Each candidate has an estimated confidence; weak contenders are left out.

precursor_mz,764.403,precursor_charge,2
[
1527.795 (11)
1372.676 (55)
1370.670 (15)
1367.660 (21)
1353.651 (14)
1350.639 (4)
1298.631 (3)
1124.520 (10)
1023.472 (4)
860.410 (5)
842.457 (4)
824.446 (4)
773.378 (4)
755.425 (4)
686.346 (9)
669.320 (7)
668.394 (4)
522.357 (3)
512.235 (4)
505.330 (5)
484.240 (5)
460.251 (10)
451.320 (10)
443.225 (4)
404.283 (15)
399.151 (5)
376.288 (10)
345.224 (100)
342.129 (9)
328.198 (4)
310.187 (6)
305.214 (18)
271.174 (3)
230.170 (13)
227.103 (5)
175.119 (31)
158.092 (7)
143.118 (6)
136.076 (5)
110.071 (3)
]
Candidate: (tmtpro)-VTYSSPEDGIR
Confidence: 0.99
Modifications: a TMTpro tag on the N-terminus
Calculated monoisotopic mass: 1526.7901 Da
Share of listed intensity explained: 65%
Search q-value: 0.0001
Neutral mass: 1526.791 Da
Order not shown by the fragments: P6-E7, G9-I10
Peak labels: 345.22 is y3, 175.12 is y1, 305.21 is intact tag, 404.28 is b1, 1527.80 is precursor, 460.25 is y4, 376.29 is a1, 1124.52 is y10, 686.35 is y6, 342.13 is int. PED, 158.09 is y1-NH3, 669.32 is y6-NH3, 505.33 is b2, 399.15 is int. PEDG, 227.10 is int. PE, 860.41 is y8, 136.08 is Imm-Y, 842.46 is b5, 668.39 is b3, 443.23 is y4-NH3, 773.38 is y7, 824.45 is b5-H2O, 328.20 is y3-NH3, 1023.47 is y9, 512.24 is y9++, 755.43 is b4, 271.17 is y2-NH3

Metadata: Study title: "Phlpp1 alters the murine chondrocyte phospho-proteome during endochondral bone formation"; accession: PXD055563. The sample was prepared from Mus musculus. Sample conditions: material: chondrocytes; extract: total protein (unenriched); fraction: 08. Digestion: trypsin. The measurements were made on Orbitrap Fusion Lumos.